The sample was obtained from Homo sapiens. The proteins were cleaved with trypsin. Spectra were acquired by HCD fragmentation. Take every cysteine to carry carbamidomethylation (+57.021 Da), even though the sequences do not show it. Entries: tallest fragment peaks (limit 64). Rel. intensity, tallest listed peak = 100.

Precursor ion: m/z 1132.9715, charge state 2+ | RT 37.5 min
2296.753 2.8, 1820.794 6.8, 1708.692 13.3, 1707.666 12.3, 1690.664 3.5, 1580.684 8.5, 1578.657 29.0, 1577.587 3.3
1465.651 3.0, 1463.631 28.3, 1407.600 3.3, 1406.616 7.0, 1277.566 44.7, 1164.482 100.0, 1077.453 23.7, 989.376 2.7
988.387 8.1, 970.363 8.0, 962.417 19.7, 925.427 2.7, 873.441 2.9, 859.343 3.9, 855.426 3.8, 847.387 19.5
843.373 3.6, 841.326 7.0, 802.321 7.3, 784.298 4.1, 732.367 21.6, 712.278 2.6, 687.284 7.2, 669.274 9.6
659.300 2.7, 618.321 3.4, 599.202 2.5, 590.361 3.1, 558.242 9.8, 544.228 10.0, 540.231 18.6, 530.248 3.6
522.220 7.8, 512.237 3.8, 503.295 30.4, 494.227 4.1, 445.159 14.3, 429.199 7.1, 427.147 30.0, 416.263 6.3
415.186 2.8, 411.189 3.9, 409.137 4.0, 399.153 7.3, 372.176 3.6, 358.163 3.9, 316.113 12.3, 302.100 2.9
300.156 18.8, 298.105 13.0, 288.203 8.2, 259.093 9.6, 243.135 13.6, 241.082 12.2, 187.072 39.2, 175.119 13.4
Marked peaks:
ion	m/z
y1	175.119
EG internal	187.072
b2-H2O	241.082
EL internal	243.135
b2	259.093
y2	288.203
b3-H2O	298.105
GEL internal	300.156
EDG internal	302.100
b3	316.113
LED internal	358.163
ELE internal	372.176
LEDG internal	415.186
y3	416.263
b4-H2O	427.147
EGEL internal	429.199
b4	445.159
y4	503.295
a5	530.248
b5-H2O	540.231
b5	558.242
y5	618.321
b6-H2O	669.274
b6	687.284
y6	732.367
b7-H2O	784.298
b7	802.321
b8-H2O	841.326
y7	847.387
b8	859.343
y8	962.417
b9-H2O	970.363
b9	988.387
y9	1077.453
y10	1164.482
y11	1277.566
y12	1406.616
y13	1463.631
y14	1578.657
y15-NH3	1690.664
y16	1820.794
Best candidate: EEGELEDGEISDDDNN(deam)SQIR
Estimated probability: 95%
Mods: deamidation on N16 | Monoisotopic mass: 2263.9200 Da | Precursor mass error: +3.7 ppm | Intensity explained: 85% | Cleavages seen: 18 of 19 | Protein's organism: Homo sapiens | Neutral mass: 2263.928 Da | Residues the ladder does not order: none